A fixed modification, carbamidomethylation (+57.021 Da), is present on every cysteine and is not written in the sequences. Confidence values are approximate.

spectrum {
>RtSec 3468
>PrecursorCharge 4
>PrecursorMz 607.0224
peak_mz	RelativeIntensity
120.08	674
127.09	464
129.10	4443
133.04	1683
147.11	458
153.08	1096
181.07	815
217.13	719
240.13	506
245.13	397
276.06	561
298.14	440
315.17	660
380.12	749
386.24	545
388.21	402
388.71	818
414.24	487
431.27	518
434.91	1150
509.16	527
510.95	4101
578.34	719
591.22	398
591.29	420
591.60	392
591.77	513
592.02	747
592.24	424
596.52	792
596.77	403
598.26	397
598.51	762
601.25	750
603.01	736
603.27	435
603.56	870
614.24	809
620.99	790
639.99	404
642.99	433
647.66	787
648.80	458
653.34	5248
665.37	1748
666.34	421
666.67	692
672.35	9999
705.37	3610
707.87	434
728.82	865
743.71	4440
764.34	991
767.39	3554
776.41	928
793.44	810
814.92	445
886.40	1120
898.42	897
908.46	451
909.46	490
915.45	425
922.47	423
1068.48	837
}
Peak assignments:
147.11: y1 +K
431.27: y3 +RQ
578.34: y4 +F
665.37: y5 +S
793.44: y6 +Q
908.46: y7 +D
1068.48: y8 +C
591.29: y9²⁺ +L
648.80: y10²⁺ +D
728.82: y11²⁺ +C
764.34: y12²⁺ +A
886.40: y14²⁺ +PF
181.07: b1 +(carb)-H
129.10: y1-H2O
776.41: y6-NH3
388.21: y6-H2O²⁺
388.71: y6-NH3²⁺
614.24: b10-NH3²⁺
153.08: a1
591.22: int(PFACD)
120.08: imm(F)
133.04: imm(C(cam))
909.46: y7+i
ID: (carb)-HTDEKPFACDLCDQSFRQK, 0.85
Modifications: carbamylation on the N-terminus; Formula: C101H153N31O35S2; Calculated mass: 2424.0587 Da; Mass error: +0.7 ppm; Explained intensity: 30%; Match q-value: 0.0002; From protein: Transcriptional repressor CTCFL-like (LOC113503682, A0A7E5WLA4); Protein positions: 433-451; Species: Trichoplusia ni; Observed mass: 2424.060 Da

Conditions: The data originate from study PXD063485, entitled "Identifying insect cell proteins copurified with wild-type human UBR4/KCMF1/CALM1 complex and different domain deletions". Sampled organism(s): Trichoplusia ni. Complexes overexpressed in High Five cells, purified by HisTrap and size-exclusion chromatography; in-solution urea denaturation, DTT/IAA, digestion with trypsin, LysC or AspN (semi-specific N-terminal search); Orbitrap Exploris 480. Sample conditions: strain: High Five cells; material: purified recombinant human UBR4/KCMF1/CALM1 complex with copurified insect proteins; extract: HisTrap affinity and size-exclusion purification. Digestion was done with trypsin. Which instrument and fragmentation? Orbitrap Exploris 480 and HCD.